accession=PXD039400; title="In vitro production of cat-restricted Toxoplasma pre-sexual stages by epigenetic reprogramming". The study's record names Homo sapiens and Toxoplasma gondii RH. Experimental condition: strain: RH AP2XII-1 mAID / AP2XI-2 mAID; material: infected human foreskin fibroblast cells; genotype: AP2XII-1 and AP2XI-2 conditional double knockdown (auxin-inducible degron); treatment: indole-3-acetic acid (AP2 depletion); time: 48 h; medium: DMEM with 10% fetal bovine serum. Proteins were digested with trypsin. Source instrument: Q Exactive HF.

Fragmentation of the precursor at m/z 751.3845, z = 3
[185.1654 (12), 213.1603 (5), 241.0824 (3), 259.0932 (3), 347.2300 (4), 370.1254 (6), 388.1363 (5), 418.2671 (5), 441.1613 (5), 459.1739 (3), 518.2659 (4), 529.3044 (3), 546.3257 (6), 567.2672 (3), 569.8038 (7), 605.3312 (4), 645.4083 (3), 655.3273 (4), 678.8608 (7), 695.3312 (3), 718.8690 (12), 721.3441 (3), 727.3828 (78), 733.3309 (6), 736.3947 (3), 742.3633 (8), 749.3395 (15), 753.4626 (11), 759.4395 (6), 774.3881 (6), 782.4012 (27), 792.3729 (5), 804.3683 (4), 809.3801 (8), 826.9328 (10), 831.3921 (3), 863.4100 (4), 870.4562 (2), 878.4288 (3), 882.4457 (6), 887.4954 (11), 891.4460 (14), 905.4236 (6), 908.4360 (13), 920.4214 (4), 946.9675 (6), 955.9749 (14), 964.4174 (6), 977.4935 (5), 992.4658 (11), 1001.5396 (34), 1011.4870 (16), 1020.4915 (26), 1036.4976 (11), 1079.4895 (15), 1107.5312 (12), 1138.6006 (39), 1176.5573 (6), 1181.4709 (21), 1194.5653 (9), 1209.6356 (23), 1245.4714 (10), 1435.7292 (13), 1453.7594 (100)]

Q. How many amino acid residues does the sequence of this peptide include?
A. It contains 20 residues.

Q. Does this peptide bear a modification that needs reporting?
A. Nope.

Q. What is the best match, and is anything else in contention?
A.
- VIEEEAQPFAHNQNVQASLK - 99%

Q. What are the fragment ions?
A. 185.1654 [a2] | 213.1603 [b2] | 241.0824 [internal EE-H2O] | 259.0932 [internal EE] | 347.2300 [y3] | 370.1254 [internal EEE-H2O] | 388.1363 [internal EEE] | 418.2671 [y4] | 459.1739 [internal EEEA] | 529.3044 [y5-NH3] | 546.3257 [y5] | 567.2672 [internal PFAHN] | 569.8038 [y10^2+] | 678.8608 [y12^2+] | 695.3312 [internal PFAHNQ] | 718.8690 [y13-NH3^2+] | 727.3828 [y13^2+] | 759.4395 [y7] | 782.4012 [y14-H2O^2+] | 826.9328 [y15^2+] | 878.4288 [b8-H2O] | 882.4457 [y16-H2O^2+] | 887.4954 [y8] | 891.4460 [y16^2+] | 946.9675 [y17-H2O^2+] | 955.9749 [y17^2+] | 1001.5396 [y9] | 1011.4870 [y18-H2O^2+] | 1020.4915 [y18^2+] | 1138.6006 [y10] | 1209.6356 [y11] | 1453.7594 [y13]

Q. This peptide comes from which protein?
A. DUF6827 domain-containing protein (BN1205_108120, A0A0F7V4Z6, Toxoplasma gondii), residues 169 to 188.